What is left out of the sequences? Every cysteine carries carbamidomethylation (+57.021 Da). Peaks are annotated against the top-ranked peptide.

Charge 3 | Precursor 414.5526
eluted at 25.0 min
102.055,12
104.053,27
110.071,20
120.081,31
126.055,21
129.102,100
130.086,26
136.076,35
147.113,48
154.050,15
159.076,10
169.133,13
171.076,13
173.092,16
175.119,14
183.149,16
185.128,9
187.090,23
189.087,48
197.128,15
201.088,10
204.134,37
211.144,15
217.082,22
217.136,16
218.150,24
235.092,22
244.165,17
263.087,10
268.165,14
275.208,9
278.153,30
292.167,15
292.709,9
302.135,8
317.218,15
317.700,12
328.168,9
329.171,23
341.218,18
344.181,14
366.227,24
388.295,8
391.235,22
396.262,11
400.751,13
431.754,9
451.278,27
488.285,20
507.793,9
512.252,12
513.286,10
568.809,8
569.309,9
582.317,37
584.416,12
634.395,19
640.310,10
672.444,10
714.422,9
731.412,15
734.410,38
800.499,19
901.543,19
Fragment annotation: 147.11 y1 | 278.15 y2 | 391.24 y3 | 734.41 y6 | 431.75 y7^2 | 513.29 y8^2 | 217.08 b2 | 129.10 y1-18 | 130.09 y1-17 | 568.81 y9-18^2 | 189.09 a2 | 344.18 int(TEI) | 102.06 immonium E | 104.05 immonium M | 136.08 immonium Y | 569.31 y9-18^2 M+1
Assignment: SEYKTEIIMK (very high)
Molecular formula: C55H92N12O18S
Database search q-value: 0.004
Measured neutral mass: 1240.636 Da
Order not shown by the fragments: S1-E2, T5-I7

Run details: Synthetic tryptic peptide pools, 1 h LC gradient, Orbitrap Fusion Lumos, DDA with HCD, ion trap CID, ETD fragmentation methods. Sample conditions: run type: standard; material: synthetic tryptic peptide pool. Fragmentation mode: HCD. These are synthetic peptides, not a digest.